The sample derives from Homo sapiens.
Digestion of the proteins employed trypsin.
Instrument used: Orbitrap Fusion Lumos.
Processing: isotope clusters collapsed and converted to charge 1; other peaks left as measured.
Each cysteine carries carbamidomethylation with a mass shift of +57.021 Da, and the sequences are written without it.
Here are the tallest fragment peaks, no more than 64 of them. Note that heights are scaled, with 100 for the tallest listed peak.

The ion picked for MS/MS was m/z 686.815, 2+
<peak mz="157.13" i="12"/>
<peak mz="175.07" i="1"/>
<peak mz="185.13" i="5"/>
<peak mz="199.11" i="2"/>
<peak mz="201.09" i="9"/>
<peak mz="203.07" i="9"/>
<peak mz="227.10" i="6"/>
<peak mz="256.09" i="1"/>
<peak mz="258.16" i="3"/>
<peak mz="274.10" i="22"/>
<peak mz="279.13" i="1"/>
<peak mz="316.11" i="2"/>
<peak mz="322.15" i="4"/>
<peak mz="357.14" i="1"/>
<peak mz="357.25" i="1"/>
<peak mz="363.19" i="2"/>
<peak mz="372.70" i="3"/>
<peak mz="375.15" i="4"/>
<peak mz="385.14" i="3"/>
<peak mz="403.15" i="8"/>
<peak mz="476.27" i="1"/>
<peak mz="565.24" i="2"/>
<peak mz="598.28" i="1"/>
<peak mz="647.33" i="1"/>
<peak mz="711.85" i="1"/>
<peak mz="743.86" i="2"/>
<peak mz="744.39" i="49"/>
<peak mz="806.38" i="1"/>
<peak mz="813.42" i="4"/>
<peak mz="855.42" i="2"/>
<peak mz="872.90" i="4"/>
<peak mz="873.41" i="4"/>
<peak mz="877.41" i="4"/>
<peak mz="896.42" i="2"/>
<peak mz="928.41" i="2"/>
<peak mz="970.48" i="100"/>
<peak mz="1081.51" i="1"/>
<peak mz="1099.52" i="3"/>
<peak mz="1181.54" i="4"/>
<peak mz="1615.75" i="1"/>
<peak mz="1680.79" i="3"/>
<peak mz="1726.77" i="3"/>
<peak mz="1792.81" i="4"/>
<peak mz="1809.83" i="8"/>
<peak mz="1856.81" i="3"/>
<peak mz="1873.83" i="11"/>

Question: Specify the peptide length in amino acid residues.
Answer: Length: 13 residues.

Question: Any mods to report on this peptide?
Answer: No.

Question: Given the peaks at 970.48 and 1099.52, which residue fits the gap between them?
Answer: Here the gap is 129.04, a match for glutamate (E) with its residue mass of 129.04.

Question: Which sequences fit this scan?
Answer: SDAEPEPGNLSEK
Certainty: confident, 99%

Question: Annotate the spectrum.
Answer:
- a2, 175.07
- internal-EP-CO, 199.11
- internal-AE, 201.09
- b2, 203.07
- internal-EP, 227.10
- b3-H2O, 256.09
- b3, 274.10
- internal-DAE, 316.11
- y3, 363.19
- y7^2, 372.70
- a4, 375.15
- b4-H2O, 385.14
- b4, 403.15
- y4, 476.27
- internal-PGNLSE, 598.28
- y6, 647.33
- y7, 744.39
- y8-H2O, 855.42
- y9, 970.48
- y10-H2O, 1081.51
- y10, 1099.52

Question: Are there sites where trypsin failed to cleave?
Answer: No.

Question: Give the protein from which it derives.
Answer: Signal-induced proliferation-associated protein 1 (SIPA1, Q96FS4), residues 965 to 977.